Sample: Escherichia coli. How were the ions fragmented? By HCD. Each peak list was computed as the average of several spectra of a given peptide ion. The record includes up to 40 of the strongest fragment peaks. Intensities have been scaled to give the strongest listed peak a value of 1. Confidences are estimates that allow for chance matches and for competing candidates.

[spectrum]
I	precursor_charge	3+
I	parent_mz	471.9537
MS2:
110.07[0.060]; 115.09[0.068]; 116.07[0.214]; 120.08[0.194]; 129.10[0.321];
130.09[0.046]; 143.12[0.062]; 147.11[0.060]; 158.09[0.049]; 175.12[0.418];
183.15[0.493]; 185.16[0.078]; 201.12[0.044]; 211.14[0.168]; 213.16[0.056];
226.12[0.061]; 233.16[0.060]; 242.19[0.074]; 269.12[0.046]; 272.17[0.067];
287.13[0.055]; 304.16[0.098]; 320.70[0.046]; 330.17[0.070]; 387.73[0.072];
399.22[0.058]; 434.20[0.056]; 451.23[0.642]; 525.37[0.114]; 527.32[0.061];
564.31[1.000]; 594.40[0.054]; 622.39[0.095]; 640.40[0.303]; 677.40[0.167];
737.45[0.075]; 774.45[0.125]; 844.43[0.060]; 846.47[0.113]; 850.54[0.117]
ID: LKLVADPLLFER
Confidence in the match: almost certain, 98%
Calculated mass: 1412.8391 Da
Intensity explained: 77%
Protein match: Multifunctional Ser/Thr-tRNA deacylase ProXp-y (proXp-y, P64483)
Location: 119-130
Species: Escherichia coli
Residues the ladder does not order: L1-K2, L3-A5
Annotation:
120.08  F immonium
158.09  y1-NH3+
175.12  y1+
183.15  PL-CO internal
185.16  LV-CO internal
211.14  PL internal
213.16  LV internal
226.12  y3++
242.19  b2+
287.13  y2-NH3+
304.16  y2+
320.70  b6++
387.73  y6++
399.22  LVAD internal
434.20  y3-NH3+
451.23  y3+
525.37  b5+
564.31  y4+
622.39  b6-H2O+
640.40  b6+
677.40  y5+
737.45  b7+
774.45  y6+
850.54  b8+